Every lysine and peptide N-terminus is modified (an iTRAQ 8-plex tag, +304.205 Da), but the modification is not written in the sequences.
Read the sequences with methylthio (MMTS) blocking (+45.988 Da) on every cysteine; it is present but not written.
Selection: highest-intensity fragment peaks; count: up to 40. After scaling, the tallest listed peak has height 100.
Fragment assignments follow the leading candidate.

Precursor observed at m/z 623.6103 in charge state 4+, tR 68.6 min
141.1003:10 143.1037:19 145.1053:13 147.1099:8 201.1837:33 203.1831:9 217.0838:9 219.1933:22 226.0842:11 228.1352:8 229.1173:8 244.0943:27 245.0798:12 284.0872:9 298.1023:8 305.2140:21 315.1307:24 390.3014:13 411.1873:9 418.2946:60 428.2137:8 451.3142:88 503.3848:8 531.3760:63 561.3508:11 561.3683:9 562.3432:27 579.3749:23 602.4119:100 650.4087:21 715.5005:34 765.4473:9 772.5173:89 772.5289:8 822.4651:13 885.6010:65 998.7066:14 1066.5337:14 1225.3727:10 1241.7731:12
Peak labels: 228.1352 IN internal, 229.1173 LD internal, 244.0943 NE internal, 305.2140 intact tag, 315.1307 NEA internal, 390.3014 a(1), 418.2946 b(1), 428.2137 INEA internal, 451.3142 y(1), 503.3848 a(2), 531.3760 b(2), 561.3683 y(2)-18, 562.3432 y(2)-17, 579.3749 y(2), 602.4119 b(3), 650.4087 y(3), 715.5005 b(4), 765.4473 y(4), 772.5289 b(5), 822.4651 y(5), 885.6010 b(6), 998.7066 b(7), 1066.5337 y(7), 1241.7731 b(9)
Call: ILAIGLINEALDEGDAQK 0.99
Modified residues: only the fixed ones | Theoretical neutral mass: 2490.4155 Da | Precursor error: -1.4 ppm | Intensity explained: 70% | Taxon: Homo sapiens | Precursor neutral mass: 2490.412 Da

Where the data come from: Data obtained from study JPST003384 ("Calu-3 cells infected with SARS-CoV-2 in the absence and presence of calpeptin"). The sample under study is from Homo sapiens. Sample conditions: strain: Calu-3; material: cells. Digested with trypsin. Source instrument: TripleTOF 5600.